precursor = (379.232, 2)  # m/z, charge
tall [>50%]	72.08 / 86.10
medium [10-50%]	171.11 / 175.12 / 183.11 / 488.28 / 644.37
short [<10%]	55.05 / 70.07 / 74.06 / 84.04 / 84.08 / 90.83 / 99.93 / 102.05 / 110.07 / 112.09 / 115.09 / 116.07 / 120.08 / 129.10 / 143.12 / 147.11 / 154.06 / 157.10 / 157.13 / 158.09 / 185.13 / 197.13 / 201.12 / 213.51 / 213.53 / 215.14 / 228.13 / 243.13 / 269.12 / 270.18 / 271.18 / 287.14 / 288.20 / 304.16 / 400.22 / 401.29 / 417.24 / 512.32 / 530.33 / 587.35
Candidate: IGVAIER (prob. 50%) / LGVALER (prob. 50%)
Fragment annotation under the best match:
86.10 imm. L/I
72.08 imm. V
175.12 y1
488.28 y4
644.37 y6
171.11 b2
417.24 y3
129.10 internal GV-28
143.12 a2
158.09 y1-17
102.05 imm. E
587.35 y5
228.13 internal GVA
287.14 y2-17
185.13 internal AI
243.13 internal IE
84.04 imm. E-18
157.13 internal AI-28
112.09 imm. R-17
157.10 internal GV
215.14 internal IE-28
304.16 y2
400.22 y3-17
270.18 b3

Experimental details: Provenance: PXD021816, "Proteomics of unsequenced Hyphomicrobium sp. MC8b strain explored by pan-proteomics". The sample was sourced from Hyphomicrobium sp. MC8b. Sample details: strain: MC8b; material: cells; medium: mineral minimal medium; time: exponential phase; genome: PRJEB40967. Digest: trypsin. Mass spectrometer: Q Exactive HF.